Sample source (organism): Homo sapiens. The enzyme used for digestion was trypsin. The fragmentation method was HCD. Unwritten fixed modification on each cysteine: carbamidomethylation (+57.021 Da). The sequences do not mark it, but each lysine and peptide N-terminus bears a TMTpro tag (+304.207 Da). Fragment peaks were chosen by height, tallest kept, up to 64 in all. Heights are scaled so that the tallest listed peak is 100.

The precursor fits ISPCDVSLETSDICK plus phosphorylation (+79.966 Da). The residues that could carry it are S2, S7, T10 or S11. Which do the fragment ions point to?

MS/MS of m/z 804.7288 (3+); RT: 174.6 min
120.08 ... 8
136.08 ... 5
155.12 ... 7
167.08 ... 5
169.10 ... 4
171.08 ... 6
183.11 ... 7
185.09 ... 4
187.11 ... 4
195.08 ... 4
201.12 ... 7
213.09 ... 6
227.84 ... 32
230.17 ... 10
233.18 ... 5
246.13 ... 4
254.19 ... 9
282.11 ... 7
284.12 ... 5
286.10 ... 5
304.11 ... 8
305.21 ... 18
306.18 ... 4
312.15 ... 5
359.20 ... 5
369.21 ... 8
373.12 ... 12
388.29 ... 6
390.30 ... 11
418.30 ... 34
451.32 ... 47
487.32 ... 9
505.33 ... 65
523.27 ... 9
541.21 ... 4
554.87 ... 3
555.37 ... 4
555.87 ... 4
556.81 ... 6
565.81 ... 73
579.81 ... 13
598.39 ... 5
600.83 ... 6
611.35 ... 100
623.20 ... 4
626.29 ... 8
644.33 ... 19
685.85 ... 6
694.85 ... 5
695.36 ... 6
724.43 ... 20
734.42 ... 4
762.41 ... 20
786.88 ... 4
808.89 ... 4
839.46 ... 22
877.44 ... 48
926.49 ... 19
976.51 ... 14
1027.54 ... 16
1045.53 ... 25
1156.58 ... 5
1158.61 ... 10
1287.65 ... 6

With the modification at S7, the peptide reads ISPCDVS[+79.9663]LETSDICK. The fragment evidence, y6 at 1027.54 and y7 at 1156.58, agrees with S7 but not with T10. The assignment to S7 agrees with y5 at 926.49, y6 at 1027.54 and y7 at 1156.58, while the assignment to S11 does not. With the modification on S7 there is a fit to b2 at 505.33, b4 at 762.41 and b5 at 877.44; with it on S2 there is not.

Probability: 0.99
Ion assignments:
internal SP-H2O	167.08
internal SP	185.09
internal TSD-H2O	286.10
internal TSD	304.11
cleaved tag	305.21
y2²⁺	306.18
internal PCD	373.12
a1	390.30
b1	418.30
y1	451.32
b2-H2O	487.32
b2	505.33
y2	611.35
y3	724.43
a4	734.42
b4	762.41
y4	839.46
b5	877.44
y5	926.49
b6	976.51
y6	1027.54
b7-H3PO4	1045.53
y7	1156.58
b8-H3PO4	1158.61
b9-H3PO4	1287.65